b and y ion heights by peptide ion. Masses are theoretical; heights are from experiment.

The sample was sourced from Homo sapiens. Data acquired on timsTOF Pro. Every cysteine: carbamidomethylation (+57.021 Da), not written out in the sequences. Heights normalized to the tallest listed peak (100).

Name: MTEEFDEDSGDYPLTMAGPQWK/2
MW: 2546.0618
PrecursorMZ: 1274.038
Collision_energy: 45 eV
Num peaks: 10
558.303 40 y4
615.325 91 y5
686.362 83 y6
753.276 82 b6
817.403 28 y7
882.319 67 b7
918.450 80 y8
997.346 100 b8
1128.587 38 y10
1256.426 54 b11

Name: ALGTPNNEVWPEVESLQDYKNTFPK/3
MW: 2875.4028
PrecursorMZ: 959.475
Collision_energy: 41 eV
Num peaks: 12
343.198 39 b4
391.234 58 y3
570.788 60 y9^2
606.325 64 y5
670.846 100 y11^2
784.901 86 y13^2
897.949 67 y15^2
990.989 7 y16^2
1012.510 30 y8
1082.526 35 b10
1140.568 48 y9
1267.614 73 y21^2

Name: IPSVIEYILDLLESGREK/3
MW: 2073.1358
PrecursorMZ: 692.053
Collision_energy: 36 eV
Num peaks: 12
510.329 69 b5
576.310 46 y5
639.371 60 b6
705.353 100 y6
802.435 49 b7
818.437 57 y7
915.519 67 b8
931.521 25 y8
932.507 89 y16^2
981.033 71 y17^2
1046.548 63 y9
1143.630 43 b10

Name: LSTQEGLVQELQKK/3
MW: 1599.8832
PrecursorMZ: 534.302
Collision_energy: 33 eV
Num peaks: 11
275.208 16 y2
516.350 12 y4
586.338 100 y10^2
616.294 20 b6
645.393 28 y5
729.378 20 b7
744.407 48 y13^2
773.452 42 y6
872.520 29 y7
985.604 16 y8
1171.668 12 y10

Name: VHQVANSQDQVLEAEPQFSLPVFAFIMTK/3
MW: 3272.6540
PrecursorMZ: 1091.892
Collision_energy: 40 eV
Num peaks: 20
554.263 61 b10^2
603.797 39 b11^2
639.353 34 y5
649.342 37 b6
660.339 55 b12^2
760.379 99 b14^2
764.915 69 y13^2
813.442 100 y14^2
824.900 76 b15^2
864.432 54 b8
937.456 35 b17^2
956.527 27 y8
1034.545 35 y18^2
1053.580 43 y9
1054.506 50 b19^2
1206.586 26 b11
1253.696 35 y11
1448.713 44 b13
1625.876 7 y14
1648.792 18 b15

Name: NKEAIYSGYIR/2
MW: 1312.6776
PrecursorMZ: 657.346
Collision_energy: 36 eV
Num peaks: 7
372.188 96 b3
443.225 76 b4
508.288 80 y4
595.320 58 y5
758.383 100 y6
942.504 76 y8
1071.547 49 y9

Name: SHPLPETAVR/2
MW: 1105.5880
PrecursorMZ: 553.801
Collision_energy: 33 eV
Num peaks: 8
225.098 43 b2
322.151 6 b3
435.235 70 b4
446.272 100 y4
575.315 38 y5
672.367 97 y6
785.452 52 y7
882.504 77 y8

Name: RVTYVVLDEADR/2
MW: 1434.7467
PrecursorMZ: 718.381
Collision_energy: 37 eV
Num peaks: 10
357.224 93 b3
490.226 54 y4
619.356 69 b5
718.425 100 b6
916.473 48 y8
946.536 74 b8
1075.578 66 b9
1079.537 63 y9
1261.642 9 b11
1279.653 54 y11